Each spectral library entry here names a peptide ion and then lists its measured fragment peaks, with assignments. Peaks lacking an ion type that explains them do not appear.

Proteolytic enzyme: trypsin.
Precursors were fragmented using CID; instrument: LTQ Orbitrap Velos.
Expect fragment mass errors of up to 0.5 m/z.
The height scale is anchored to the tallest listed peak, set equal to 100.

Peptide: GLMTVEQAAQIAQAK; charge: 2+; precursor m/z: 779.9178
346.22 15 y3
417.22 37 y4
484.25 19 b5-H2O
530.30 38 y5
579.07 16 y11++
658.40 38 y6
695.02 17 y13++
729.43 59 y7
730.61 12 y7 13C
759.37 22 b7
771.38 100 parent-H2O++
800.46 34 y8
830.40 27 b8
883.45 16 b9-H2O
901.48 23 b9
928.51 36 y9
1029.60 24 b10
1057.57 81 y10
1142.51 51 b11
1156.75 12 y11
1195.61 13 b12-H2O
1213.55 81 b12
1341.63 32 b13
1412.71 17 b14
Confidence: confident

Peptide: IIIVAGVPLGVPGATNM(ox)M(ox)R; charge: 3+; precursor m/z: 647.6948
455.24 79 y8++
510.39 10 b5
629.48 72 b14++
638.42 100 y12++
666.46 55 b7
667.37 25 b7 13C
684.29 10 y5
716.35 47 y14++
752.06 20 y15++
801.56 21 y16++ or b17-H2O++
857.90 24 y17++
909.41 52 y8
910.46 9 y8 13C
933.69 16 b10
1032.70 42 b11
1065.67 13 y10
Confidence: confident

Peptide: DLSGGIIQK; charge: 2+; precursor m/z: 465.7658
147.08 2 y1
201.08 27 a2
229.12 18 b2
316.13 7 b3
355.21 2 b4-H2O
388.25 4 y3
408.39 2 y8++
456.74 100 parent-H2O++
558.37 7 y5
559.33 1 y5 13C
615.46 20 y6
616.45 2 y6 13C
656.45 3 b7
684.45 3 y7-H2O
702.47 91 y7
703.44 6 y7 13C
766.46 3 b8-H2O
784.40 10 b8
Confidence: confident